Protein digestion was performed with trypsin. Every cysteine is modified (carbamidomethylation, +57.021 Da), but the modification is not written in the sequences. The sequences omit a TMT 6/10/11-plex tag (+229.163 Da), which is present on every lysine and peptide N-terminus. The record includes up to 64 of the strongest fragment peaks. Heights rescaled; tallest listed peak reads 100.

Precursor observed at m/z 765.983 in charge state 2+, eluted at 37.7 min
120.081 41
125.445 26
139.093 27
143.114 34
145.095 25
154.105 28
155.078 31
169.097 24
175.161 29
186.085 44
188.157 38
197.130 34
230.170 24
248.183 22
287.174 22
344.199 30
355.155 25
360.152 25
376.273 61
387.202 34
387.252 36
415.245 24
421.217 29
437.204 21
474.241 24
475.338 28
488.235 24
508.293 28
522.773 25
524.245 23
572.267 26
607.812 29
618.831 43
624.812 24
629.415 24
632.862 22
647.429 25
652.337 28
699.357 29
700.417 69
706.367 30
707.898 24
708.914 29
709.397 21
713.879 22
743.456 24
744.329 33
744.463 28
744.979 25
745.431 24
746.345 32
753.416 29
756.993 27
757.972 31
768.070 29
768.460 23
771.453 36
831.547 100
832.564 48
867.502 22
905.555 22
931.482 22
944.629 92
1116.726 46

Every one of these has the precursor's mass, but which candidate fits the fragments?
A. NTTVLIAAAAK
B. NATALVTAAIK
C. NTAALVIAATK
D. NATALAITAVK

D, namely NATALAITAVK. Totals of matched b and y ions: 2 for A, 6 for B, 4 for C and 9 for D.

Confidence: 99%
Interpreted peaks: 230.170 -> tag ion, 376.273 -> y1, 387.252 -> a2, 415.245 -> b2, 475.338 -> y2, 629.415 -> y4-H2O, 647.429 -> y4, 700.417 -> b5, 743.456 -> a6, 771.453 -> b6, 831.547 -> y6, 867.502 -> b7-NH3, 944.629 -> y7, 1116.726 -> y9